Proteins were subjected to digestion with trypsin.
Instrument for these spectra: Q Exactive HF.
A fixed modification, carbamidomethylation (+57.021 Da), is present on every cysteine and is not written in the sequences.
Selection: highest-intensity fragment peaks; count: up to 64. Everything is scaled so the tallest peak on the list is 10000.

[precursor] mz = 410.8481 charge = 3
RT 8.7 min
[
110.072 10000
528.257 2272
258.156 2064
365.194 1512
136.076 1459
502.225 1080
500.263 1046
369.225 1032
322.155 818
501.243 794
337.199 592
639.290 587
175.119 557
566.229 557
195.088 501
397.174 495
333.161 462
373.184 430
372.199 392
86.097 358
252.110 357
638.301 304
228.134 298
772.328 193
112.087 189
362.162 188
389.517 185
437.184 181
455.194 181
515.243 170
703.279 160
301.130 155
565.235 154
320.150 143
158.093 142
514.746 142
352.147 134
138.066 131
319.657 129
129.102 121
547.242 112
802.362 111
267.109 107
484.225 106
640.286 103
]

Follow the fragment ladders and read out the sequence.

Since the precursor at m/z 410.8481 has charge 3+, its neutral mass is 1229.522 Da.

y series read C-terminus first; origin at water plus a proton (19.018):
y1 175.119: +156.101 = R
y2 322.155: +147.036 = M(+15.99)
y3 437.184: +115.029 = maybe D
y4 566.229: +129.045 = E
y5 703.279: +137.050 = H
MH+ - last y ion: 527.25 = an unread stretch

b ladder, starting at 1.007 for a proton, read from the N-terminus:
b2 195.088: +194.081 = a gap that could be G + H
b3 252.110: +57.022 = G
b4 365.194: +113.084 = L/I
b5 528.257: +163.063 = Y

Partial sequence: (194.081 Da)GLYHE(115.029 Da)M(+15.99)R. Mass does not tell L from I, so L stands for either.

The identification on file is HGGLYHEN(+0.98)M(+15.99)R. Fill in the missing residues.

The gap of 194.081 is HG, calculated 194.080.
The gap of 115.029 is N(+0.98), calculated 115.027.
The whole peptide comes to 1229.525 Da, against 1229.522 measured.

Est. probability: 99%
Ions assigned: 110.072 is imm H, 528.257 is b5+, 258.156 is y2-CH4SO+, 365.194 is b4+, 136.076 is imm Y, 502.225 is y4-CH4SO+, 500.263 is a5+, 322.155 is y2+, 337.199 is a4+, 639.290 is y5-CH4SO+, 175.119 is y1+, 566.229 is y4+, 195.088 is b2+, 333.161 is b6++, 373.184 is y3-CH4SO+, 86.097 is imm L/I, 252.110 is b3+, 228.134 is internal GGL, 112.087 is imm R-NH3, 389.517 is precursor-CH4SO+++, 437.184 is y3+, 455.194 is b8++, 515.243 is y9-CH4SO++, 703.279 is y5+, 301.130 is internal YH, 158.093 is y1-NH3+, 352.147 is y5++, 547.242 is y9++, 267.109 is internal HE